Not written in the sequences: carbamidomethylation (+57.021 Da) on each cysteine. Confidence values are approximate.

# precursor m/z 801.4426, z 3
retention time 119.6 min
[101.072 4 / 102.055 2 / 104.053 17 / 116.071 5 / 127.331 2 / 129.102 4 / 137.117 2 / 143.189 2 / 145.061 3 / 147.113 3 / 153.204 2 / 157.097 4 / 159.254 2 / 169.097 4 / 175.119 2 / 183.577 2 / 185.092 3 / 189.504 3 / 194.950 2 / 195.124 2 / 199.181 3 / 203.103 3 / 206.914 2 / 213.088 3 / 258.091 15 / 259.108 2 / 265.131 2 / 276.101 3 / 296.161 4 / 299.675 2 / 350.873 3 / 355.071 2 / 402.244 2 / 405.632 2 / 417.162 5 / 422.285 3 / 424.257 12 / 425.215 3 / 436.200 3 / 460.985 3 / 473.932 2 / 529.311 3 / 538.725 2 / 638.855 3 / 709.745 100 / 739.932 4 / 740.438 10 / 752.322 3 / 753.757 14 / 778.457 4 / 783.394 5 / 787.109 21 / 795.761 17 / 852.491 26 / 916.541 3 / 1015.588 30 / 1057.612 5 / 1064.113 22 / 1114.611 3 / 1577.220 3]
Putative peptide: [+43.0058]-TMPPTKPQPPARPPPPVLPANR 90%
Monoisotopic mass: 2401.3053 Da | Precursor error: +0.3 ppm | Bond coverage: 8 of 21 | Protein match: Programmed cell death 6-interacting protein (PDCD6IP, Q8WUM4) | Order not fixed by the main ion series: P4-T5, P7-Q8, P9-R12, P13-N21
Peak assignments: 101.072 is imm Q | 104.053 is imm M | 145.061 is b1 | 175.119 is y1 | 258.091 is b2-H2O | 276.101 is b2 | 296.161 is int. PPT | 424.257 is int. PPTK | 529.311 is y10 2+ | 709.745 is y20 3+ | 739.932 is y14 2+ | 795.761 is precursor-NH3 3+ | 852.491 is y16 2+ | 916.541 is y17 2+ | 1015.588 is y19 2+ | 1057.612 is y10 | 1064.113 is y20 2+ | 1114.611 is b21 2+

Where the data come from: Sample organism: Homo sapiens. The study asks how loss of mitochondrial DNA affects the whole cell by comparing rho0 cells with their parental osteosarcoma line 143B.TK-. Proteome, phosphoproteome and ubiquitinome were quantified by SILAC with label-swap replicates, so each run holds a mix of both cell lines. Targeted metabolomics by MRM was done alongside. Conditions of this sample: material: cells; strain: 143B.TK- and its rho0 derivative (mixed); method: SILAC labelling, Q Exactive; silac mix: rho0 cells versus parental 143B.TK- cells. The digest was prepared with trypsin. The data were collected using HCD fragmentation.